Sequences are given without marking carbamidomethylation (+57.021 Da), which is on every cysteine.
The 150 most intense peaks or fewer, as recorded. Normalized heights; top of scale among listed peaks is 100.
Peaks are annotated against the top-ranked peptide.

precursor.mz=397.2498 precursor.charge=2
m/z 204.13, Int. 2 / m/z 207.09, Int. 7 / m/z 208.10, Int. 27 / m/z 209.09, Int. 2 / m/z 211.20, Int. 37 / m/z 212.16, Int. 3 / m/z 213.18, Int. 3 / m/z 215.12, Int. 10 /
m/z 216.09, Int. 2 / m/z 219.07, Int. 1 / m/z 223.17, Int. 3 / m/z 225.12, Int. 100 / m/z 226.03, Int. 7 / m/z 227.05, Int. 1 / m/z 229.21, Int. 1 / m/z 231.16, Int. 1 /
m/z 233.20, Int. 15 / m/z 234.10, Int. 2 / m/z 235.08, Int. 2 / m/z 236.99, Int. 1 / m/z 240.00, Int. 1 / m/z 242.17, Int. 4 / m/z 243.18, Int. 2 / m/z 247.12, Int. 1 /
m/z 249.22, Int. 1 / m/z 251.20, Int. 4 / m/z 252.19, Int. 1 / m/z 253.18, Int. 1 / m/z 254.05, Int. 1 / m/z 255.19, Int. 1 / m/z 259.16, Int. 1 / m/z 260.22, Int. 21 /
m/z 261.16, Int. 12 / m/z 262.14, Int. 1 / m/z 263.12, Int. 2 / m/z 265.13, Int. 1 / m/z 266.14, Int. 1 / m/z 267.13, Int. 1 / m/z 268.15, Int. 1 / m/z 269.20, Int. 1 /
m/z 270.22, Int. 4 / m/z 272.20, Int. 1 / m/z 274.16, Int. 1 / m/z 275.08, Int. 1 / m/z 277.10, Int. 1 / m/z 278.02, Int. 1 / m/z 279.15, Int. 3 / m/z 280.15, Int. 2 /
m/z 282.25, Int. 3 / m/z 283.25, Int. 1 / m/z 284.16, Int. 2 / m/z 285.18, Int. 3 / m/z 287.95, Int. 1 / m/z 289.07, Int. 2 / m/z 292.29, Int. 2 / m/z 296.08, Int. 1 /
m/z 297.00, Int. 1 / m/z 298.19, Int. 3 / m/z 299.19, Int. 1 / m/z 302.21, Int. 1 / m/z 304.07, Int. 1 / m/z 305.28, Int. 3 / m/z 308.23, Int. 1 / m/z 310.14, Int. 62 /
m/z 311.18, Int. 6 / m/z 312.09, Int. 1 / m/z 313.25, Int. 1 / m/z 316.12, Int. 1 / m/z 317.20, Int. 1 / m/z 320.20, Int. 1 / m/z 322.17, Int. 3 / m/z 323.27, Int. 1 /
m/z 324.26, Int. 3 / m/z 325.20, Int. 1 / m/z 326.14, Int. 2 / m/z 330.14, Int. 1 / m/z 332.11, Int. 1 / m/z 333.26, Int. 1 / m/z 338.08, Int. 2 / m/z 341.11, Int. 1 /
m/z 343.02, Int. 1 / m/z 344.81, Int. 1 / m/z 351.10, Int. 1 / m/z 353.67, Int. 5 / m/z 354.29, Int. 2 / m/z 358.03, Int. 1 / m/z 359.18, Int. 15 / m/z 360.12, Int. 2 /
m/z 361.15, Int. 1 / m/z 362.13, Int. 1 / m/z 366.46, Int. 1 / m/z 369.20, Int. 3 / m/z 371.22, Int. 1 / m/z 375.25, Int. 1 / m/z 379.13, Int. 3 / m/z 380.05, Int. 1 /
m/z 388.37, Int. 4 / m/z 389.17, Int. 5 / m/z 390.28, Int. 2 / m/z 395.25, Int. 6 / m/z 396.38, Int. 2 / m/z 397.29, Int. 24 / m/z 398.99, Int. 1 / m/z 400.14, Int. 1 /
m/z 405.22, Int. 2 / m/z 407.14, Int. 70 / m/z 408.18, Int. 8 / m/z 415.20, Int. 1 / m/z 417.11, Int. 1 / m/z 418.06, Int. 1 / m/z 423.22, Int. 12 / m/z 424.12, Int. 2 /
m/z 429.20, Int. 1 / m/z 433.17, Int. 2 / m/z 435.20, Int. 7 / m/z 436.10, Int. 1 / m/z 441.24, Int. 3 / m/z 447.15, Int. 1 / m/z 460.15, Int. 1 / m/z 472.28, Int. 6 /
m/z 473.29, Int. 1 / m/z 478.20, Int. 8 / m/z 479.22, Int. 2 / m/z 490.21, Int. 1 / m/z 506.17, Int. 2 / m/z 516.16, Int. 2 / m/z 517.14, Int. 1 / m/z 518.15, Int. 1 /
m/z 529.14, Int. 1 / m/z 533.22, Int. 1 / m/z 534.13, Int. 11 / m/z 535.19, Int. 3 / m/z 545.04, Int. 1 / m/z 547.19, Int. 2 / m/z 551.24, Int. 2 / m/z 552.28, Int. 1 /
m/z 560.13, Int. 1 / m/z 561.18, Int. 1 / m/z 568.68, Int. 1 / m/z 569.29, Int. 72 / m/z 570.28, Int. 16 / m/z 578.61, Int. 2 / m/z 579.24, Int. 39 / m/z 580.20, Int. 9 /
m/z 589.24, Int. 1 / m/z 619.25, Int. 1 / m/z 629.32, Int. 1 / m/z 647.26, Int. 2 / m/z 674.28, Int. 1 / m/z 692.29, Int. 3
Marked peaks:
207.09 → b2-H2O
225.12 → b2
242.17 → y2-H2O
260.22 → y2
322.17 → b3
359.18 → y3
360.12 → y3 13C
435.20 → b4
436.10 → b4 13C
472.28 → y4
473.29 → y4 13C
534.13 → b5
535.19 → b5 13C
569.29 → y5
570.28 → y5 13C
647.26 → b6
Match: SHPLVLK, near certain
Molecular formula: C37H64N10O9; Bond coverage: 5 of 6; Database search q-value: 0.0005; Protein: Putative phosphoesterase YjcG (yjcG, O31629); Neutral mass: 792.485 Da; Termini: one end was not made by the enzyme; Order not fixed by the main ion series: S1-H2

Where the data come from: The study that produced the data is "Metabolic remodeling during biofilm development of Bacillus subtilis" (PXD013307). Organism: Bacillus subtilis subsp. subtilis NCIB 3610 = ATCC 6051 = DSM 10. Sample details: strain: NCIB 3610; material: pellicle biofilm cells; time: 32 h. Digested with trypsin. Fragmentation used: HCD. Expect fragment mass errors of up to 0.5 m/z.